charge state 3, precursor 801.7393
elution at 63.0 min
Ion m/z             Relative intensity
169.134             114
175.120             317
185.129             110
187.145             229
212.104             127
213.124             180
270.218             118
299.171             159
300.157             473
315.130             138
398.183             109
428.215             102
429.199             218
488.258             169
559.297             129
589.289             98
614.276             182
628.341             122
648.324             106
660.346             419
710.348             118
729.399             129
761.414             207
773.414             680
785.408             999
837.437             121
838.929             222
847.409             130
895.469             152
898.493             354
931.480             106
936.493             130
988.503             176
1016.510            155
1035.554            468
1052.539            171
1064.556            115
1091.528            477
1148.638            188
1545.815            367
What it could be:
- DK[+56.0262]ENALMPNWLHLPVGYHGR [90%]
Molecular formula: C109H163N31O29S | Calculated monoisotopic mass: 2402.1954 Da | Precursor error: +0.3 ppm | Bond coverage: 12 of 19 | From protein: Fumarylacetoacetase (FAH, P16930) | Taxon: Homo sapiens | Order taken from the database: D1-K2, N4-A5, P8-W10, P14-V15, Y17-G19
Fragment matches: y1+ = 175.120; int(AL) = 185.129; int(PN) = 212.104; int(NAL) = 299.171; b2+ = 300.157; int(ENA) = 315.130; int(PNW) = 398.183; int(K[+56.0262]EN) = 428.215; b3+ = 429.199; y5+ = 589.289; b5+ = 614.276; int(PNWLH) = 648.324; b6-NH3+ = 710.348; int(PNWLHL) = 761.414; y13++ = 773.414; y7+ = 785.408; y14++ = 838.929; y15++ = 895.469; y8+ = 898.493; b16++ = 936.493; y9+ = 1035.554; y18++ = 1052.539; y10+ = 1148.638; y13+ = 1545.815

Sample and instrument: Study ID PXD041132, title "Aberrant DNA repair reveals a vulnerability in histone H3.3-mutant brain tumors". Species of origin: Homo sapiens. Protein digestion was performed with trypsin. Fragmentation was carried out by HCD, with Q Exactive HF as the instrument.